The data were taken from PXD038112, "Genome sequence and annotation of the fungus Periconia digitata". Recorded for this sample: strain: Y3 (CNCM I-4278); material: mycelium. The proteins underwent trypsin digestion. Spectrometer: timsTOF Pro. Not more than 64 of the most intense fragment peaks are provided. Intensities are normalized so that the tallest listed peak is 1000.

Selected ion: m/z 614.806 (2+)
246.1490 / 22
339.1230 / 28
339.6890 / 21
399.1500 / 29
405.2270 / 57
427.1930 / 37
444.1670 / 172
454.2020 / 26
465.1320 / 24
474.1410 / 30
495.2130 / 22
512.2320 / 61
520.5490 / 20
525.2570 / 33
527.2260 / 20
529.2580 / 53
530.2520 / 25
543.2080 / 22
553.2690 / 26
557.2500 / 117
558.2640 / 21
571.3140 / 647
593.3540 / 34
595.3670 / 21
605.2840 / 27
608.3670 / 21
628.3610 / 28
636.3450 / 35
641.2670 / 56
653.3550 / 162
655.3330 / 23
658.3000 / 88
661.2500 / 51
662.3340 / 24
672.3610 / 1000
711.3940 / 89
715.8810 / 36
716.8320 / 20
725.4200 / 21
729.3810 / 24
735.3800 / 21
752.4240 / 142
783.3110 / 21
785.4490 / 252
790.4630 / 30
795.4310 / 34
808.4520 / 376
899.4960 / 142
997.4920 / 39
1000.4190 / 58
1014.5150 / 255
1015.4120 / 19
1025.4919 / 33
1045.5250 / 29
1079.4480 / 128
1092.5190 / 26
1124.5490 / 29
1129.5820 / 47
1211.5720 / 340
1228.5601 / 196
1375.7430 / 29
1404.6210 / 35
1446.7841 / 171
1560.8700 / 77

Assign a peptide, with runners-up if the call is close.
DVDNLTPLDAR
Est. probability: 99%

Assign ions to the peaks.
672.36 y(6)
571.31 y(5)
1014.52 y(9)
785.45 y(7)
444.17 b(4)
899.50 y(8)
557.25 b(5)
658.30 b(6)
641.27 b(6)-NH3
529.26 a(5)
997.49 y(9)-NH3
655.33 y(6)-NH3

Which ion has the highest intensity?
Peak at m/z 672.3610, assigned y(6): the last 6 residues (TPLDAR), charge 1+.